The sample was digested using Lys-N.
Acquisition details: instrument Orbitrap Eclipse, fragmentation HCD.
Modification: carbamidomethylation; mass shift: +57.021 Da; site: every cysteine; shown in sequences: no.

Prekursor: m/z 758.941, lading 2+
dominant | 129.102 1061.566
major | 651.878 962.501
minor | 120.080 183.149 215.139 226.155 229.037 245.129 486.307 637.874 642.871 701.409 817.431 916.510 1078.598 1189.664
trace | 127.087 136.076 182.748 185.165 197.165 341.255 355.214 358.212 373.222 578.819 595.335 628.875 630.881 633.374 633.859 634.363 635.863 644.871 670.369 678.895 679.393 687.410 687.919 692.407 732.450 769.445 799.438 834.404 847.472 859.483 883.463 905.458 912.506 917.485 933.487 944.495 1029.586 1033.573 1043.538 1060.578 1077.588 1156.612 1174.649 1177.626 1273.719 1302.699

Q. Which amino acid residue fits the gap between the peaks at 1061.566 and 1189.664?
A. Difference 128.098, in line with lysine (K) (residue mass 128.095).

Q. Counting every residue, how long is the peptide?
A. It has 13 residues.

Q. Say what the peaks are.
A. y2 = 215.139, b2 = 226.155, b3 = 373.222, b4 = 486.307, b5 = 633.374, b6 = 732.450, b7 = 847.472, b8 = 962.501, b9 = 1061.566, b10 = 1189.664, b10^2+ = 595.335, b11^2+ = 651.878, b12^2+ = 701.409, y11-H2O = 1273.719, b3-H2O = 355.214, b6-NH3^2+ = 358.212, b8-H2O = 944.495, b11-H2O^2+ = 642.871, b12-H2O^2+ = 692.407, a9 = 1033.573, int(PF) = 245.129, int(VKL) = 341.255, immonium F = 120.080

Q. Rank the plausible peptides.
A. KPFIFVDDVKLVP
Match confidence: 0.99